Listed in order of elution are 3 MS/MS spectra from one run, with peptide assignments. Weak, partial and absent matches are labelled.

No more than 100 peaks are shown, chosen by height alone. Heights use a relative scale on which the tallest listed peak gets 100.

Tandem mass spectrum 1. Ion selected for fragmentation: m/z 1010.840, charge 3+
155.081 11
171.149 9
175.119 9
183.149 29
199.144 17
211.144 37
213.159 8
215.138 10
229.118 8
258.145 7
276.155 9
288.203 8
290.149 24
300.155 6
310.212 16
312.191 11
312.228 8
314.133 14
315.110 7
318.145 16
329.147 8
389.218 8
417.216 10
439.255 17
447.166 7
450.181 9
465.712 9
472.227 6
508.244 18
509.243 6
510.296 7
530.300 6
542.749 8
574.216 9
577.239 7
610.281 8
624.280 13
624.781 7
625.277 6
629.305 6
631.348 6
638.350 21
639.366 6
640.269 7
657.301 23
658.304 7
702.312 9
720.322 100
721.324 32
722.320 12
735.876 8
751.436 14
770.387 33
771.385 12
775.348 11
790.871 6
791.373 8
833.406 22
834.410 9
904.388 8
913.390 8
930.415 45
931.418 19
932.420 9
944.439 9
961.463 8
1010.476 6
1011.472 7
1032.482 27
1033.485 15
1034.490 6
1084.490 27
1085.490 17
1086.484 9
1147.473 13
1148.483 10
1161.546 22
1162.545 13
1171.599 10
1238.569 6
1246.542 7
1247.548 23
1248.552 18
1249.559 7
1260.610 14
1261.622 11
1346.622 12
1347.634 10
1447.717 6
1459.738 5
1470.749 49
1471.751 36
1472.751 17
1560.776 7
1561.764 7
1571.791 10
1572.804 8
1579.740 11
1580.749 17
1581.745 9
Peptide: none found

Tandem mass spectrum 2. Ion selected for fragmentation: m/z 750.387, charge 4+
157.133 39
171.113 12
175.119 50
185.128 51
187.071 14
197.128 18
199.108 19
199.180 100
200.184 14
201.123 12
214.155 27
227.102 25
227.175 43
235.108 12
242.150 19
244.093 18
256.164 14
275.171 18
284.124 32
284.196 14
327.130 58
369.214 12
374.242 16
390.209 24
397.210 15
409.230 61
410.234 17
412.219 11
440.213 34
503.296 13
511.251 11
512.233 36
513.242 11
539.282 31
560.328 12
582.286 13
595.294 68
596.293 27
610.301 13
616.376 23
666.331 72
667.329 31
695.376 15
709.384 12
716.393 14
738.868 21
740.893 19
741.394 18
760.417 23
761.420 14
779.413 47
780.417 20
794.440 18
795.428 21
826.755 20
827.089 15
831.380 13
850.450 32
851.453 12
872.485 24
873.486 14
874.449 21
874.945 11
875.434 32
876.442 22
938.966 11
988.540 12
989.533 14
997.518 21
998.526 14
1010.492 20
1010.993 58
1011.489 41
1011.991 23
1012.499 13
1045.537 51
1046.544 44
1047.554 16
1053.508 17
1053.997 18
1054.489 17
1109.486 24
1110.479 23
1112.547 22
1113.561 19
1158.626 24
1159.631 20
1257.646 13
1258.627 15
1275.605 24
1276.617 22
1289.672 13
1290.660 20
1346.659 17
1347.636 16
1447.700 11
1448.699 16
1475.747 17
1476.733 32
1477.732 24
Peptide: no confident match
Seems to contain ions of: ILGSEGTLGEMLGLDAEWAKR [z=3] - y1 175.119, b2 227.175, b3 284.196, y4 560.328, y7 875.434, y9 1045.537, y10 1158.626, b13 1258.627, y11 1289.672

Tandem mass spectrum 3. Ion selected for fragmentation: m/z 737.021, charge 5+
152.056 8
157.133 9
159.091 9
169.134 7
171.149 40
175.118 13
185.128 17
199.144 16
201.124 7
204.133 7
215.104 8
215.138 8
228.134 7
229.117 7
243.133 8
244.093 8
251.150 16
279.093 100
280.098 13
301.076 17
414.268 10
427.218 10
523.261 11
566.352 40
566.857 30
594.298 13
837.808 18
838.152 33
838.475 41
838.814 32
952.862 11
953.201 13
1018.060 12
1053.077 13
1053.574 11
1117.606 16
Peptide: not identified

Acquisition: The study covers Alteromonas macleodii and Ruegeria pomeroyi DSS-3. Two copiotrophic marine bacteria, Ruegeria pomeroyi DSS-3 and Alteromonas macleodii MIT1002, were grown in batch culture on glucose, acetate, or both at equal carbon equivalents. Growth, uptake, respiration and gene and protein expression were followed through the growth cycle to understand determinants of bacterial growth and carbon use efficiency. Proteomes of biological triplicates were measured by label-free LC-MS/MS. Sample conditions: strain: DSS-3; material: cells; medium: glucose + acetate. Proteolytic enzyme: trypsin. MS/MS acquired on Orbitrap Fusion.